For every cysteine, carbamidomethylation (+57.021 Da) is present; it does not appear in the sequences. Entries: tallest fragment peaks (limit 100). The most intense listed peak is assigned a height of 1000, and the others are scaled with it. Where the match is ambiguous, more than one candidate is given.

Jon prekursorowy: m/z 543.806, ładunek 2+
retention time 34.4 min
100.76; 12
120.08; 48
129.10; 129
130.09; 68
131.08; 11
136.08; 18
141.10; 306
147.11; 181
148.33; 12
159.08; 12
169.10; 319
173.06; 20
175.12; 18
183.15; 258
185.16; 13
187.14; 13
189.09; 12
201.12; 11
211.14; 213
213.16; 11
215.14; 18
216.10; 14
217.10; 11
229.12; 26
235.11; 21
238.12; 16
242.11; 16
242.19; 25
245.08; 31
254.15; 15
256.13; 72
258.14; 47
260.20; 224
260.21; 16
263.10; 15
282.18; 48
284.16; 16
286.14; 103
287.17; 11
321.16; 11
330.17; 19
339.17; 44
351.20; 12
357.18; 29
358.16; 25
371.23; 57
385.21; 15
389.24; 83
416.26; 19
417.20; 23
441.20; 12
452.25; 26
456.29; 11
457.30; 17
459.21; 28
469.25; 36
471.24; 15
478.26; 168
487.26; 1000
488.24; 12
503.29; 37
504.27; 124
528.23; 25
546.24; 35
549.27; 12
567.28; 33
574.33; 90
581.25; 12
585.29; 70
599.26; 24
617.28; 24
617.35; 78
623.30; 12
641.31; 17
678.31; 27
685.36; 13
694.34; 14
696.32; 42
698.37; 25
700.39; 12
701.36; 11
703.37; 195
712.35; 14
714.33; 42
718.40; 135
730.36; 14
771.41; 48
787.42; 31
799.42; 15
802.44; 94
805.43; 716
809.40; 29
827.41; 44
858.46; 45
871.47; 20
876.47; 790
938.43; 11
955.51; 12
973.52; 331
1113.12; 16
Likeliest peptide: LPASTIDELK - very strong, 99%
PTMs: none
Calculated monoisotopic mass: 1085.5968 Da
Explained intensity: 79%
Bond coverage: 9 of 9
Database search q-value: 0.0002
From protein: Immunogenic protein MPT70 (mpt70, P9WNF5)
Protein's organism: Mycobacterium tuberculosis
Precursor neutral mass: 1085.597 Da
Residues whose order the peaks leave open: none
Labelled peaks: 129.10 -> y1-H2O; 130.09 -> y1-NH3; 131.08 -> internal AS-CO; 141.10 -> internal PA-CO; 147.11 -> y1; 159.08 -> internal AS; 169.10 -> internal PA; 183.15 -> a2; 187.14 -> internal TI-CO; 189.09 -> internal ST; 201.12 -> internal ID-CO; 211.14 -> b2; 215.14 -> internal TI; 229.12 -> internal ID; 238.12 -> internal PAS-H2O; 242.19 -> y2-H2O; 245.08 -> internal DE; 256.13 -> internal PAS; 260.20 -> y2; 282.18 -> b3; 330.17 -> internal TID; 351.20 -> b4-H2O; 357.18 -> internal PAST; 358.16 -> internal IDE; 371.23 -> y3-H2O; 389.24 -> y3; 417.20 -> internal STID; 452.25 -> b5-H2O; 459.21 -> internal TIDE; 471.24 -> internal IDEL; 478.26 -> y9-H2O++; 487.26 -> y9++; 504.27 -> y4; 617.35 -> y5; 698.37 -> b7; 700.39 -> y6-H2O; 718.40 -> y6; 787.42 -> y7-H2O; 799.42 -> a8; 805.43 -> y7; 809.40 -> b8-H2O; 827.41 -> b8; 858.46 -> y8-H2O; 876.47 -> y8; 955.51 -> y9-H2O; 973.52 -> y9
Looks chimeric with: DGLVEASGALR [z=2] - 173.06 -> b2; 175.12 -> y1; 286.14 -> b3; 385.21 -> b4; 416.26 -> y4; 503.29 -> y5; 574.33 -> y6; 585.29 -> b6; 703.37 -> y7; 802.44 -> y8

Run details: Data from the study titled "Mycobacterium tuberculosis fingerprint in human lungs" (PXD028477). Species in the dataset: Homo sapiens and Mycobacterium tuberculosis H37Rv. Sample details: material: exhaled breath condensate; extract: total protein, trypsin digest. The digest was prepared with trypsin. Instrument used: Q Exactive HF-X.